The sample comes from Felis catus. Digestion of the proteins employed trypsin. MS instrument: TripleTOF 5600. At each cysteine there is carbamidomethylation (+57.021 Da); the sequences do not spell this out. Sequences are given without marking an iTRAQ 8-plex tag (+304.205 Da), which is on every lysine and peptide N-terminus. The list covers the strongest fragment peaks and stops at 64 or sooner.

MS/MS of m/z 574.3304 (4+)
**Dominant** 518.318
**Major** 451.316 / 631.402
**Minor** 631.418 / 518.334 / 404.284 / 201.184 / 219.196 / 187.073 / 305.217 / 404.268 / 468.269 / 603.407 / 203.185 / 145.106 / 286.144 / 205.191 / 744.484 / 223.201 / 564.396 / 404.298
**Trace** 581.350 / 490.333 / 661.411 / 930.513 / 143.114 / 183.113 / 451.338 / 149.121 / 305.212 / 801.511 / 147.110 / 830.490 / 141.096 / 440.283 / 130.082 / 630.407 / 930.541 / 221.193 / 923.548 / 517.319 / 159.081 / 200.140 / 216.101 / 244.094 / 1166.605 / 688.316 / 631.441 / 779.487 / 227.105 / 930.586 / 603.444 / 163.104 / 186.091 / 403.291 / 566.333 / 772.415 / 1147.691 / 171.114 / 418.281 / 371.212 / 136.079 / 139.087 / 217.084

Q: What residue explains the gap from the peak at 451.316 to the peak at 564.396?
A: A residue mass of 113.084, that of leucine or isoleucine (L/I), matches the observed gap of 113.080.

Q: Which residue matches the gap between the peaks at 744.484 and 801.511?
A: A gap of 57.027 fits glycine (G), residue mass 57.021.

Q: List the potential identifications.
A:
  VNIIGEVVDQGSTNLK, probability 0.99

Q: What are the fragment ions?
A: 451.316 [y1], 564.396 [y2], 779.487 [y4], 923.548 [y6], 1166.605 [y8], 404.284 [b1], 518.318 [b2], 631.402 [b3], 744.484 [b4], 801.511 [b5], 930.541 [b6], 661.411 [y3-NH3], 490.333 [a2], 603.407 [a3], 305.212 [whole tag]

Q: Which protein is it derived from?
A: Class II aldolase/adducin N-terminal domain-containing protein (ADD3, A0ABI7W459), residues 192 to 207.

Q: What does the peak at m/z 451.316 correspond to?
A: m/z 451.316 is due to y1, that is, the last residue (K), charge 1+.

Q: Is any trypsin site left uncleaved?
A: Count: 0.

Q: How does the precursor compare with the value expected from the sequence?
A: The error is -7.7 ppm relative to the theoretical m/z of 574.3348.